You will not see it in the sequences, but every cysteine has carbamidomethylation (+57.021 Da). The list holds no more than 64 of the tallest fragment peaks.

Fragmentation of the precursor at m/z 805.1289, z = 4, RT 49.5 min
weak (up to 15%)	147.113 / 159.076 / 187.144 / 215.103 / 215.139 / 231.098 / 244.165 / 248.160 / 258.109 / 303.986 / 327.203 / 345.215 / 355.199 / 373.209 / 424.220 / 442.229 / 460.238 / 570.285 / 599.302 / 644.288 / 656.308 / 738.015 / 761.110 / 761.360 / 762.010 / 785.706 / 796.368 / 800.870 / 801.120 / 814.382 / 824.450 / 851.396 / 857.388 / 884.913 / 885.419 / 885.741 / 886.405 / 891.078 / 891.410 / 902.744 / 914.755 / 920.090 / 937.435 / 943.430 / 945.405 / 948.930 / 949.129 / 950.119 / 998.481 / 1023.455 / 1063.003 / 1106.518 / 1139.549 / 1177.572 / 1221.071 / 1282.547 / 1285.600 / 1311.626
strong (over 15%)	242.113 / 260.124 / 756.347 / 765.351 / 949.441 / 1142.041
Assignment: SATLSSTESAASEVQEEAKGN[Deamidated]GEEPKPEEPK
Chance of being right: 0.98
Close rivals: n/a
Modified residues: deamidation on N21
Elemental formula: C132H213N35O58
Precursor mass error: +2.2 ppm
Matched intensity: 50%
Protein's organism: Bos taurus
Observed mass: 3216.486 Da
Order taken from the database: S1-A2, E16-K19, G20-N21, G22-E24, P25-K26, P27-E29
Peak labels: 260.124: b3 | 242.113: b3-H2O | 1142.041: y21^2 | 1106.518: y20^2 | 355.199: b4-H2O | 244.165: y2 | 1221.071: y23^2 | 891.410: y25^3 13C | 814.382: y23^3 | 187.144: int TL-CO | 1177.572: y22^2 | 159.076: b2 | 570.285: y10^2 | 599.302: y5 | 857.388: y24^3 | 998.481: y18^2 | 215.139: int TL | 891.078: y25^3 | 824.450: y7 | 920.090: y26^3 | 442.229: b5-H2O | 1139.549: y10 | 1063.003: y19^2 | 738.015: y20^3 | 373.209: b4 | 656.308: y12^2 | 460.238: b5 | 1311.626: y12 | 948.930: y17^2 | 231.098: int TE | 1285.600: y24^2 | 147.113: y1 | 800.870: precursor-NH3^4 | 345.215: a4 | 258.109: int QE | 884.913: y16^2 | 801.120: precursor-NH3^4 13C

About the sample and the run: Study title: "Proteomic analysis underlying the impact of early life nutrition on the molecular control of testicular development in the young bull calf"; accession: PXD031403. Organism(s): Bos taurus. Sample conditions: material: testes parenchyma. Peptides were generated by digestion with trypsin. Precursors were fragmented using HCD; instrument: Q Exactive.